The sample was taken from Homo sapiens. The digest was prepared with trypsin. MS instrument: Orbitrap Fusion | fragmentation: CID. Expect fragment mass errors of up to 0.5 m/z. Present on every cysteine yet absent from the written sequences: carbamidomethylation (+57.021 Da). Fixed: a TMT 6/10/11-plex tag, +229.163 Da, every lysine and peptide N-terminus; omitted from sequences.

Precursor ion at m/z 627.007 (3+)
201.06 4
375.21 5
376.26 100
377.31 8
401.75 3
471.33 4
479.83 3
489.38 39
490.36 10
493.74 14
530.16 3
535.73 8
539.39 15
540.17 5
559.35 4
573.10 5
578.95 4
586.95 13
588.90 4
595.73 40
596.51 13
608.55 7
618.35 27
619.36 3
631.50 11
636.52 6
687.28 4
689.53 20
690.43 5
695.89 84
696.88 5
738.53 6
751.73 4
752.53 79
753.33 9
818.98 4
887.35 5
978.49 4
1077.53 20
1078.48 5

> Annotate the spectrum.
y1 376.26, y1 iso1 377.31, y2-H2O 471.33, y2 489.38, y2 iso1 490.36, b8-H2O++ 586.95, y8++ 588.90, b8++ 595.73, y3 618.35, y3 iso1 619.36, b9++ 631.50, y4 689.53, y4 iso1 690.43, b10++ 695.89, b11++ 752.53, b6 978.49

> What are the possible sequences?
DLNMDCIVAEIK
Match confidence: 90%
Other possibilities: DLNMDCVIAEIK 10%